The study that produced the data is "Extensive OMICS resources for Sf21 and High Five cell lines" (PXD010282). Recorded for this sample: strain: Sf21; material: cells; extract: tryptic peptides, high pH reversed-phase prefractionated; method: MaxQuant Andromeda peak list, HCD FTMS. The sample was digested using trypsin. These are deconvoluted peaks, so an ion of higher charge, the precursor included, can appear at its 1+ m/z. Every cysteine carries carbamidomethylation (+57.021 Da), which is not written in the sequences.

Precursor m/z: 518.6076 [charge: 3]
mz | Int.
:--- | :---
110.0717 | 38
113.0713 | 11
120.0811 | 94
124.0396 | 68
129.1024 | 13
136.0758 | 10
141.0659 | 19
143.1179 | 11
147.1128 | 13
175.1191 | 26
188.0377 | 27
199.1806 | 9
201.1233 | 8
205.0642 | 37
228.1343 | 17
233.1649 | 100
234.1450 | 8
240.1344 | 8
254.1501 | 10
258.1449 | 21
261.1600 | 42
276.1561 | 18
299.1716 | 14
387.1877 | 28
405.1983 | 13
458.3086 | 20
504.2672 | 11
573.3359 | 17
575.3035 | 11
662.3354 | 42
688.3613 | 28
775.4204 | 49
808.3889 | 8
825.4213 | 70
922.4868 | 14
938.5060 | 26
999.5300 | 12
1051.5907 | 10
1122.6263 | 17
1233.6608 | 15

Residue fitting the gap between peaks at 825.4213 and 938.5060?
The two peaks differ by 113.0847; this matches leucine or isoleucine (L/I), residue mass 113.0841.

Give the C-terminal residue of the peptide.
Arginine, written R.

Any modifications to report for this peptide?
Yes, the peptide carries oxidation on M2.

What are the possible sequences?
GM(ox)VQALLHDDIAVR
Reliability: almost certain

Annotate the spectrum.
110.0717 -> Imm-H | 141.0659 -> b2-CH4SO | 175.1191 -> y1 | 205.0642 -> b2 | 240.1344 -> b3-CH4SO | 299.1716 -> int(VQA) | 458.3086 -> y4 | 573.3359 -> y5 | 688.3613 -> y6 | 808.3889 -> y7-NH3 | 825.4213 -> y7 | 938.5060 -> y8 | 1051.5907 -> y9 | 1122.6263 -> y10 | 1233.6608 -> y11-NH3